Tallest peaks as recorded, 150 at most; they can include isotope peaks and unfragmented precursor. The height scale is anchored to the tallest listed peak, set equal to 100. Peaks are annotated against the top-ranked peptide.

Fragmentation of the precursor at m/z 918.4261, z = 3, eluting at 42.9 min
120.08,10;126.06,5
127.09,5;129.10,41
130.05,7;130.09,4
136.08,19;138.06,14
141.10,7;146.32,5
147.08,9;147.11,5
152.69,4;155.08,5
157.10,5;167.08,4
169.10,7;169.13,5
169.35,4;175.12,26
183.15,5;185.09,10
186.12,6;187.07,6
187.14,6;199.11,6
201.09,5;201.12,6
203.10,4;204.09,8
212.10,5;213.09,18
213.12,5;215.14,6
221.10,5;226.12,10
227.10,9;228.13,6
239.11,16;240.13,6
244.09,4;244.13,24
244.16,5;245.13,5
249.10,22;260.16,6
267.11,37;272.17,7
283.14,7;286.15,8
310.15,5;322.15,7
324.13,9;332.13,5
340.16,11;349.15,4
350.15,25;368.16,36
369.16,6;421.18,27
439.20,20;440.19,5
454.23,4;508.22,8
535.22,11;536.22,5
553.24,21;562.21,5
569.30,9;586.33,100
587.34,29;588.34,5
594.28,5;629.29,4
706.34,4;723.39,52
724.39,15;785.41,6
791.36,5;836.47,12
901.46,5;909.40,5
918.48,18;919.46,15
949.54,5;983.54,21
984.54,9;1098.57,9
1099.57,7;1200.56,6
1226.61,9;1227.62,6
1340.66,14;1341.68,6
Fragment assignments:
175.12  y1
586.33  y5
723.39  y6
836.47  y7
983.54  y8
1098.57  y9
1340.66  y11
130.05  b1
267.11  b2
368.16  b3
439.20  b4
553.24  b5
286.15  y2-NH3
569.30  y5-NH3
249.10  b2-H2O
350.15  b3-H2O
421.18  b4-H2O
535.22  b5-H2O
239.11  a2
340.16  a3
157.10  PS-CO internal
167.08  PS-H2O internal
185.09  PS internal
186.12  GK internal
212.10  NP internal
213.09  PD internal
228.13  VQ internal
244.09  QD internal
283.14  ANP internal
322.15  HPS internal
562.21  PDSFD internal
120.08  Imm-F
587.34  y5 M+1
588.34  y5 M+2
724.39  y6 M+1
984.54  y8 M+1
1099.57  y9 M+1
1341.68  y11 M+1
Leading candidate: (ac)-SHTANPDSFDNGKNQDFIHPSVQR - very strong
Monoisotopic mass: 2752.2590 Da
Error: -0.9 ppm
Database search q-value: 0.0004
Source protein: Uncharacterized protein (NFIA_008420, A1D172)
Residues: 2-25
Observed mass: 2752.256 Da
Residues whose order the peaks leave open: P6-K13, N14-Q15, P20-Q23

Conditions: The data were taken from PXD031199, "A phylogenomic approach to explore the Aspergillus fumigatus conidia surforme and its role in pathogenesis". Experimental condition: material: conidial surface peptides (trypsin shaving); medium: potato dextrose agar. The peptides come from proteins digested with trypsin. The instrument in this experiment was Q Exactive HF.